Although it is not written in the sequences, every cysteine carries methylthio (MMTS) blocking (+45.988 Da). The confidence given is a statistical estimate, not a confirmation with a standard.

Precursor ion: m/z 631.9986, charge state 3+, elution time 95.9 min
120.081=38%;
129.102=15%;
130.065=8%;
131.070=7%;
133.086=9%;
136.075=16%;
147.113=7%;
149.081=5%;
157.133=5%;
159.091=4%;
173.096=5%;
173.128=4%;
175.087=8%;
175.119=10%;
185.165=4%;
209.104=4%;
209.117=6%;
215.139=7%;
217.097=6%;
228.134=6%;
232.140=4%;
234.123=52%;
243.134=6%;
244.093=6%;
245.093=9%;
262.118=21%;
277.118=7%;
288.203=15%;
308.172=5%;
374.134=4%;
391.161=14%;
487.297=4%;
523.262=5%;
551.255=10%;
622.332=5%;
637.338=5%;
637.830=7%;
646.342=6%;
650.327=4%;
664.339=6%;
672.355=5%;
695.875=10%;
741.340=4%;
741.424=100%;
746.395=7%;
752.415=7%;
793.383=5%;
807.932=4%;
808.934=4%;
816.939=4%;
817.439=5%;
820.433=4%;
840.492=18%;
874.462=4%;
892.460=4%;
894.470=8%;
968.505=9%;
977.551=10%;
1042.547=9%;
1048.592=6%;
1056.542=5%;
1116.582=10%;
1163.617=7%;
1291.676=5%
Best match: NFEIVQDAHVPGVAELR [99%]
Modifications: none | Monoisotopic mass: 1892.9745 Da | Error: -0.3 ppm | Bonds covered: 11 of 16 | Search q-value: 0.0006
Fragment annotation: y7 at 741.424 | a2 at 234.123 | Imm-F at 120.081 | b2 at 262.118 | y8 at 840.492 | y2 at 288.203 | b3 at 391.161 | y9 at 977.551 | y13^2 at 695.875 | y1 at 175.119 | b2-17 at 245.093 | y14^2 at 752.415 | internal EI-28 at 215.139 | y11 at 1163.617 | internal FE at 277.118 | y12-17^2 at 637.830 | internal QD at 244.093 | y12^2 at 646.342 | internal VQ at 228.134 | internal EI at 243.134 | y10 at 1048.592 | y12-18^2 at 637.338 | y15^2 13C at 817.439 | y12 at 1291.676 | internal AHV at 308.172 | y15^2 at 816.939 | y15-18^2 at 807.932 | internal AH at 209.104 | b3-17 at 374.134

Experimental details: Sample origin: Marchantia polymorpha. Proteins were cut into peptides with trypsin. Instrument: Orbitrap Exploris 480 (fragmentation by HCD).